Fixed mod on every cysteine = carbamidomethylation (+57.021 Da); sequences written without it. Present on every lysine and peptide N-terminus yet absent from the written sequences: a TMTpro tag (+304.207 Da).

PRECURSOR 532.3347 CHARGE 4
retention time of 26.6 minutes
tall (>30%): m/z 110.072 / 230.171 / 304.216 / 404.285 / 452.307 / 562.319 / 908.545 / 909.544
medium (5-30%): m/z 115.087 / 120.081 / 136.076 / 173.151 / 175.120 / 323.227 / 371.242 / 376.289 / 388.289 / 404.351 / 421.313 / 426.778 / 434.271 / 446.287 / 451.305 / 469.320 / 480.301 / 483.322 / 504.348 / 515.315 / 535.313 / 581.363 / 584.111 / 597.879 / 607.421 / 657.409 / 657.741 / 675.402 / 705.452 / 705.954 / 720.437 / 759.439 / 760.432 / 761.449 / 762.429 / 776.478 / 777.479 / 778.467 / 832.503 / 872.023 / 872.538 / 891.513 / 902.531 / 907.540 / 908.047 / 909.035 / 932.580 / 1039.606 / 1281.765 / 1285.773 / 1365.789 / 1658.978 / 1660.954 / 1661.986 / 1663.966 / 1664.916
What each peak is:
  175.120 y(1) +R
  607.421 y(2) +K
  304.216 y(2)(2+)
  932.580 y(5) +PID
  562.319 b(3) +AAD
  675.402 b(4) +L
  762.429 b(5) +S
  597.879 b(6)(2+) +K
Peptide: AADLSKPIDKR
How sure: very strong, 99%
Chemical formula: C76[13C]21H167N19[15N]6O26; Calculated mass: 2125.3041 Da; Error: +2.6 ppm; Matched intensity: 17%; Cleavages seen: 6 of 10; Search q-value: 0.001

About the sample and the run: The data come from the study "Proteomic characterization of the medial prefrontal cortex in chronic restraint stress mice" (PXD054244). The biological source of the sample is Mus musculus. Sample conditions: material: medial prefrontal cortex. The enzyme used for digestion was trypsin. Spectra from Orbitrap Fusion Lumos.